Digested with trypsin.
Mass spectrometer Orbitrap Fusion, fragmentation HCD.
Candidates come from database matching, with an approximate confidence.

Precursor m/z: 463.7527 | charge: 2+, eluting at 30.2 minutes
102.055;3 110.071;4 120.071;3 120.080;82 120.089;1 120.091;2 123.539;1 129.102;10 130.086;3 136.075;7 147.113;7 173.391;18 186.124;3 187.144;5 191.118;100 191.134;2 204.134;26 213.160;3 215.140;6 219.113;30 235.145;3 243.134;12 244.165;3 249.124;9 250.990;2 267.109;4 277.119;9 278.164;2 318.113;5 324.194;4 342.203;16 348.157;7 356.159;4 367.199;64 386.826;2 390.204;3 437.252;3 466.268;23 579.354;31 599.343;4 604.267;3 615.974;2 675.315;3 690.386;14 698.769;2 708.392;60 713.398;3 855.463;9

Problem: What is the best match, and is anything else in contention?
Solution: AFELVYGK, probability 99%

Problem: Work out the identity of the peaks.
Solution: 102.055 Imm-E, 120.080 Imm-F, 129.102 y_1-H2O, 130.086 y_1-NH3, 136.075 Imm-Y, 147.113 y_1, 186.124 y_2-H2O, 191.118 a_2, 204.134 y_2, 213.160 LV internal, 215.140 EL-CO internal, 219.113 b_2, 243.134 EL internal, 249.124 FE-CO internal, 277.119 FE internal, 324.194 ELV-H2O internal, 342.203 ELV internal, 348.157 b_3, 367.199 y_3, 390.204 FEL internal, 466.268 y_4, 579.354 y_5, 690.386 y_6-H2O, 708.392 y_6, 855.463 y_7

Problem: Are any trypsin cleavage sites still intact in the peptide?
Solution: Missed sites: 0.

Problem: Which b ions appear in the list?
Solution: b2 and b3.